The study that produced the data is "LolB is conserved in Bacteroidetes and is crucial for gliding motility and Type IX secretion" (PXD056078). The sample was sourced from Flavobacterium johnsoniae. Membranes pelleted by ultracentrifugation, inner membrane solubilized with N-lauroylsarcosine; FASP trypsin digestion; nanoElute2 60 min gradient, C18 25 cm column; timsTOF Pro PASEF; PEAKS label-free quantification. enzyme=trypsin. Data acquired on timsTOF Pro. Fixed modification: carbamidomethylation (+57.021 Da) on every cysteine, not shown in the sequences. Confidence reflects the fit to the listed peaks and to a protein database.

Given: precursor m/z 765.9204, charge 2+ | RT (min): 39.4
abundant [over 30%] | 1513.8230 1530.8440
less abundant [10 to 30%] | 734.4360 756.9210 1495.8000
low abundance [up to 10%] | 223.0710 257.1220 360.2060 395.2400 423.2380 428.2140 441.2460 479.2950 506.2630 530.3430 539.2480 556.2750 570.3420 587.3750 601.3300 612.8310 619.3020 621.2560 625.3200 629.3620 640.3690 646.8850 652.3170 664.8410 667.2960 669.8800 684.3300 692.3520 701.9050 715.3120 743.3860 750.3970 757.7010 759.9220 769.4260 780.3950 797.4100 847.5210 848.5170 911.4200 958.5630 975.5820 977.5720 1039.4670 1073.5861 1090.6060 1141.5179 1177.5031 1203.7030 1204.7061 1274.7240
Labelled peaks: 530.3430 y4; 734.4360 y6 +FG; 847.5210 y7 +I; 975.5820 y8 +Q; 1090.6060 y9 +D; 1203.7030 y10 +L; 1274.7240 y11 +A; 701.9050 y12++ +Q; 257.1220 b2 +QQ; 441.2460 b4 +AL; 556.2750 b5 +D; 684.3300 b6 +Q; 797.4100 b7 +I; 570.3420 y5-NH3; 958.5630 y8-NH3; 1073.5861 y9-NH3; 629.3620 y11-NH3++; 423.2380 b4-H2O; 539.2480 b5-NH3; 667.2960 b6-NH3; 780.3950 b7-NH3; 769.4260 a7; 756.9210 prec-H2O++; 1530.8440 prec; 428.2140 internal QALD
Sequence: QQALDQIFGNLKR (confident, 99%)
Molecular formula: C67H111N21O20; Theoretical neutral mass: 1529.8314 Da; Error: -3.4 ppm; Share of listed intensity explained: 54%